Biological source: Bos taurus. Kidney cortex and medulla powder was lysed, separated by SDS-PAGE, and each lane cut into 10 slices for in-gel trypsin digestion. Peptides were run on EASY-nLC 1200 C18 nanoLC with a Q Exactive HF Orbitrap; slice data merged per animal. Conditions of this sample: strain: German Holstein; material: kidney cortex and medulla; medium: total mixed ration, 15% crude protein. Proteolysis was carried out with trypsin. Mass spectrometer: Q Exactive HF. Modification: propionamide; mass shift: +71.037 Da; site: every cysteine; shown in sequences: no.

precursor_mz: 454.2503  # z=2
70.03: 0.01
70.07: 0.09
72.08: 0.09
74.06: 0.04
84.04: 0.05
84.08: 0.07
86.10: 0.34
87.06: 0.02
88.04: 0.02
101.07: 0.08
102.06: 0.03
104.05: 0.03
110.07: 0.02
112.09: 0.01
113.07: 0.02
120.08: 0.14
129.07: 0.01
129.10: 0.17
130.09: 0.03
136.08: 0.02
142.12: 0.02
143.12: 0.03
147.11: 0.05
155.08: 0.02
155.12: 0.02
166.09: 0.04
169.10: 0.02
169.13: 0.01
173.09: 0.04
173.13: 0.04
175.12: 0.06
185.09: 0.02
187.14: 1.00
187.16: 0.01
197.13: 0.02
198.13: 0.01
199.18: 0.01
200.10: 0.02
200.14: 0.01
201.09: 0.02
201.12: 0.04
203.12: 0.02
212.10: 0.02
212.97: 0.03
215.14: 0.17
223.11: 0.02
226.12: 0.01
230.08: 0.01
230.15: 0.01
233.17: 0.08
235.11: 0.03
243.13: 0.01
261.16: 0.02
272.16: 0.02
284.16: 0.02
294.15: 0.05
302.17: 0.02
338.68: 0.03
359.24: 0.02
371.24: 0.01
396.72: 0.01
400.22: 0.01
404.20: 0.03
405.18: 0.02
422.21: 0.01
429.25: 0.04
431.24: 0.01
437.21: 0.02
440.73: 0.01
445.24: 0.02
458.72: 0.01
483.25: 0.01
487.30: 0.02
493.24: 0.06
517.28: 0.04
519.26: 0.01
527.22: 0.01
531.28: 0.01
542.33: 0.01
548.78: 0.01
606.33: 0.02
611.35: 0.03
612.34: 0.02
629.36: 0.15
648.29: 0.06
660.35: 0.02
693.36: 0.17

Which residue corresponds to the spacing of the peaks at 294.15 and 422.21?
Gap 128.06: glutamine (Q), residue mass 128.06.

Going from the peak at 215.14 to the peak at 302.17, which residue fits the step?
Gap: 87.03 | Match: serine (S) | Residue mass: 87.03

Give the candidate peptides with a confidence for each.
TISLAQM[Oxidation]K
Posterior probability: 99%

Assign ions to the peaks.
147.11 = y1, 294.15 = y2, 422.21 = y3, 493.24 = y4, 606.33 = y5, 693.36 = y6, 215.14 = b2, 302.17 = b3, 129.10 = y1-H2O, 130.09 = y1-NH3, 230.15 = y2-CH4SO, 404.20 = y3-H2O, 405.18 = y3-NH3, 429.25 = y4-CH4SO, 542.33 = y5-CH4SO, 629.36 = y6-CH4SO, 338.68 = y6-NH3²⁺, 197.13 = b2-H2O, 284.16 = b3-H2O, 74.06 = a1, 187.14 = a2, 445.24 = precursor-H2O²⁺, 173.13 = int(IS-CO), 200.10 = int(AQ), 201.12 = int(IS), 272.16 = int(SLA), 400.22 = int(SLAQ), 84.04 = immonium Q-NH3, 84.08 = immonium K-NH3, 86.10 = immonium L/I, 101.07 = immonium Q, 104.05 = immonium M

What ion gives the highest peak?
m/z 187.14 is a2: the first 2 residues (TI), charge 1+, minus CO.

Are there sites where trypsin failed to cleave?
No, none.

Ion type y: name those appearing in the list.
y1, y2, y3, y4, y5 and y6.

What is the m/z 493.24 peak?
The ion y4 accounts for m/z 493.24: the last 4 residues (AQMK), charge 1+.